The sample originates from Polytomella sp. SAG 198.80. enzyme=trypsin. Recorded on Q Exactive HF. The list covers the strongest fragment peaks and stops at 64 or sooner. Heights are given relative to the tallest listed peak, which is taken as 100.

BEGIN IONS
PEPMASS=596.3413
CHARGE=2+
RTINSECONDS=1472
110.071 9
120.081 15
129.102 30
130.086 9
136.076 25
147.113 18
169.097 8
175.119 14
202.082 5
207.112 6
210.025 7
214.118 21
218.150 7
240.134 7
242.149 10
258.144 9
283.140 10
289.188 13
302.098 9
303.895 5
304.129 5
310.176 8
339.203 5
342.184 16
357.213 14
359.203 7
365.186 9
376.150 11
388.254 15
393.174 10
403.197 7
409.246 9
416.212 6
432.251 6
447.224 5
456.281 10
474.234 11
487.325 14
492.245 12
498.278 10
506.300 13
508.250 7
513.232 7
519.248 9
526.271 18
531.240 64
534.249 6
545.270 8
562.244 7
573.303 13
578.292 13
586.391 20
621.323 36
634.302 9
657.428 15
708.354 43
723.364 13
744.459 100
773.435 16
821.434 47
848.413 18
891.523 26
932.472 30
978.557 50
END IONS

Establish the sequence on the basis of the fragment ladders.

For the precursor at m/z 596.3413 in charge state 2+, the neutral mass is 1190.668 Da.

The y ions, taken from the C-terminus, build up from water plus a proton (19.018):
y1 147.113: +128.095 = K
y2 218.150: +71.037 = A
y3 289.188: +71.038 = A
y4 388.254: +99.066 = V
y5 487.325: +99.071 = V
y6 586.391: +99.066 = V
y7 657.428: +71.037 = A
y8 744.459: +87.031 = S
y9 891.523: +147.064 = F
y10 978.557: +87.034 = S
What is left from the last y ion to MH+: 213.12 = a mass that would fit G + R, or N + V

Together the steps give [gap 213.12]SFSAVVVAAK, with each open stretch written as its mass.

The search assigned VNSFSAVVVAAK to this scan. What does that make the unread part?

Gap 213.12 -> VN (213.111)
Peptide mass: 1190.666 Da (calculated).

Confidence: 99%
Peaks accounted for:
744.459,y8
978.557,y10
129.102,y1-H2O
891.523,y9
214.118,b2
586.391,y6
147.113,y1
388.254,y4
120.081,imm. F
657.428,y7
487.325,y5
357.213,SAVV internal
289.188,y3
283.140,b3-H2O
242.149,VAA internal
393.174,SFSA internal
258.144,SAV internal
130.086,y1-NH3
240.134,SAV-H2O internal
218.150,y2